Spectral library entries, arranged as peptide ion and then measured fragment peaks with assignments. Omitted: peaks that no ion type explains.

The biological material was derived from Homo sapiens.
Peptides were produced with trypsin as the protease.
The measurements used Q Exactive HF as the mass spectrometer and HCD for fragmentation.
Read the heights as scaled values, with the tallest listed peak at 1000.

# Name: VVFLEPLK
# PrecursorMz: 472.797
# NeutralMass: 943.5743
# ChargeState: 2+
Mass & Height & ion \\
171.150 & 1000 & a2 \\
120.081 & 764 & imm(F) \\
746.448 & 748 & y6 \\
357.251 & 741 & y3 \\
147.113 & 446 & y1 \\
129.103 & 390 & y1-H2O \\
199.145 & 292 & b2 \\
130.087 & 249 & y1-NH3 \\
102.056 & 232 & imm(E) \\
260.199 & 215 & y2 \\
599.376 & 172 & y5 \\
468.285 & 166 & y4-H2O \\
486.291 & 151 & y4 \\
845.509 & 123 & y7 \\
Probability correct: 99%

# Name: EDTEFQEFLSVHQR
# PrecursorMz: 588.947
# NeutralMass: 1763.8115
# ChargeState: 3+
Mass & Height & ion \\
120.081 & 1000 & imm(F) \\
626.338 & 591 & y5 \\
102.056 & 365 & a1 \\
440.238 & 312 & y3 \\
886.495 & 299 & y7 \\
175.120 & 284 & y1 \\
739.425 & 282 & y6 \\
1015.533 & 264 & y8 \\
110.072 & 244 & imm(H) \\
563.792 & 197 & y9-NH3^2+ \\
328.114 & 191 & b3-H2O \\
227.067 & 191 & b2-H2O \\
101.072 & 175 & imm(Q) \\
563.294 & 173 & y9-H2O^2+ \\
539.307 & 157 & y4 \\
303.178 & 144 & y2 \\
405.175 & 127 & internal EFQ \\
217.083 & 103 & a2 \\
245.078 & 97 & b2 \\
Probability correct: 99%

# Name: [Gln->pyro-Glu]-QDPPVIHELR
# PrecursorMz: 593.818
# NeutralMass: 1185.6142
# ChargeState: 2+
Mass & Height & ion \\
480.787 & 1000 & y8^2+ \\
110.072 & 659 & imm(H) \\
175.120 & 542 & y1 \\
288.204 & 480 & y2 \\
863.517 & 468 & y7 \\
554.309 & 450 & y4 \\
667.399 & 402 & y5 \\
432.261 & 275 & y7^2+ \\
324.122 & 233 & b3 \\
102.056 & 187 & imm(E) \\
101.072 & 166 & imm(Q) \\
294.183 & 123 & internal PPV \\
766.460 & 121 & y6 \\
Probability correct: 99%